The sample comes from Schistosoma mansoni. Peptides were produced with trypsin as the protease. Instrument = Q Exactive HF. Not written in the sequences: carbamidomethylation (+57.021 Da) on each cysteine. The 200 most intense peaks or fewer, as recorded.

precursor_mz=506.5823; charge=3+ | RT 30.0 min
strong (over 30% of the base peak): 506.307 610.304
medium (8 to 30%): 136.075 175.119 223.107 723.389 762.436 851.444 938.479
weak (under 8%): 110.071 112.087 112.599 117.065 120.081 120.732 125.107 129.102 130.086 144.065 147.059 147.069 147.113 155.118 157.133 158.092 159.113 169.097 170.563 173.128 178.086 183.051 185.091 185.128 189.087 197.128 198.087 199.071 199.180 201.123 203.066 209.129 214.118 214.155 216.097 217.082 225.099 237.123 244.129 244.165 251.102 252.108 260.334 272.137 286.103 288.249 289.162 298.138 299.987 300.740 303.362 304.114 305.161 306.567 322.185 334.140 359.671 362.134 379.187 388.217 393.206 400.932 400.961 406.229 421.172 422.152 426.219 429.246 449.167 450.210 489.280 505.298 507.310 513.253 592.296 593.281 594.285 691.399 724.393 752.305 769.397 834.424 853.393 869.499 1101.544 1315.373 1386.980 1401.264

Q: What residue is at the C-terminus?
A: R (arginine).

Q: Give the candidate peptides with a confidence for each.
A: LSDTYSQLPSHNR
Match confidence: high, 99%

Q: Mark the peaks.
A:
110.071,immonium H
112.087,immonium R-NH3
136.075,immonium Y
158.092,y1-NH3
173.128,a2
175.119,y1
185.091,PS internal
189.087,DT-CO internal
198.087,SQ-H2O internal
199.071,DT-H2O internal
201.123,b2
203.066,SD internal
216.097,SQ internal
217.082,DT internal
225.099,SH internal
252.108,HN internal
272.137,y2-NH3
286.103,SDT-H2O internal
289.162,y2
298.138,b3-H2O
304.114,SDT internal
426.219,y3
513.253,y4
592.296,y5-H2O
593.281,y5-NH3
594.285,y5-NH3 iso1
610.304,y5
723.389,y6
724.393,y6 iso1
834.424,y7-NH3
851.444,y7
938.479,y8
1101.544,y9
Probably co-isolated: SYASVVGTTK (2+), giving y1 147.113, b2 251.102, y4 406.229, y5 505.298, y7 691.399, y8 762.436